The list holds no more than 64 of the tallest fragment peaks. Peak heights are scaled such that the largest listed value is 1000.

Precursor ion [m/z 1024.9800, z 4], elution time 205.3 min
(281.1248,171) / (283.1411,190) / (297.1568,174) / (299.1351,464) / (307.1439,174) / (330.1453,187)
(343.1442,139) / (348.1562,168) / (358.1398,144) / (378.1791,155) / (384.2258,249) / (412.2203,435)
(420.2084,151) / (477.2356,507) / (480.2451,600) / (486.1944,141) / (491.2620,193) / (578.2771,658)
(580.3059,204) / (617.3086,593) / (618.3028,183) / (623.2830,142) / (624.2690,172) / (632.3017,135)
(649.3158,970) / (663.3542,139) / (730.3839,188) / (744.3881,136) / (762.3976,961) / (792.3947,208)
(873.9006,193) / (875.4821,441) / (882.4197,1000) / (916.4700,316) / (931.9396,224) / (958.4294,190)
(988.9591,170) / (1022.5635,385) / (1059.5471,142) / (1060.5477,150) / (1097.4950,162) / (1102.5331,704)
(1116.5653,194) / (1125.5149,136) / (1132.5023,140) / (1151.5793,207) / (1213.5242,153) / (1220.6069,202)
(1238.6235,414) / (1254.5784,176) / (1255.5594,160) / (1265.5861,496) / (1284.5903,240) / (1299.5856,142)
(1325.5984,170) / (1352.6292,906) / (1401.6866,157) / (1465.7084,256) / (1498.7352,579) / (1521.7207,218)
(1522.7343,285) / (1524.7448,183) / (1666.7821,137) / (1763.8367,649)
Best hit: SNNTSKPSHSVDAHTAEVNC(cam)LSFNPYSEFILATGSADK as its M+1 isotope
ID confidence: 85%
Next best: none
PTMs: carbamidomethylation on C20; Molecular formula: C175H267N49O63S; Theoretical neutral mass: 4094.8916 Da; Explained intensity: 41%; Protein match: Histone-binding protein RBBP4 (RBBP4, Q09028); Position in protein: 259-296; Taxon: Homo sapiens; Precursor neutral mass: 4095.891 Da (M+1 peak); Order not shown by the fragments: S1-K6, P7-D12, H14-V18, C20-L21, S22-N24, S35-K38
What each peak is: 281.1248 y6-NH3^2 | 330.1453 int. PYS-H2O | 348.1562 int. PYS | 420.2084 y4 | 477.2356 y5 | 486.1944 b5-H2O | 578.2771 y6 | 624.2690 int. PYSEF | 632.3017 b6 | 649.3158 y7 | 744.3881 y8-H2O | 762.3976 y8 | 873.9006 b17-NH3^2 | 875.4821 y9 | 931.9396 b18^2 | 988.9591 b19^2 | 1022.5635 y10 | 1125.5149 b21^2 | 1151.5793 y11 | 1220.6069 y12-H2O | 1238.6235 y12 | 1254.5784 b12 | 1299.5856 b24^2 | 1325.5984 b13 | 1401.6866 y13 | 1498.7352 y14

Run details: The sample derives from Homo sapiens. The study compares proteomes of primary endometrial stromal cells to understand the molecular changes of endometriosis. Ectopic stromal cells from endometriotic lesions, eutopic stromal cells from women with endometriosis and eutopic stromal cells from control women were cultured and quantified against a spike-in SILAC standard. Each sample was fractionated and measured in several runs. Conditions of this sample: material: eutopic endometrial stromal cells; method: SILAC spike-in standard, Q Exactive LC-MS/MS. Digest: trypsin. For these spectra the fragmentation method was HCD.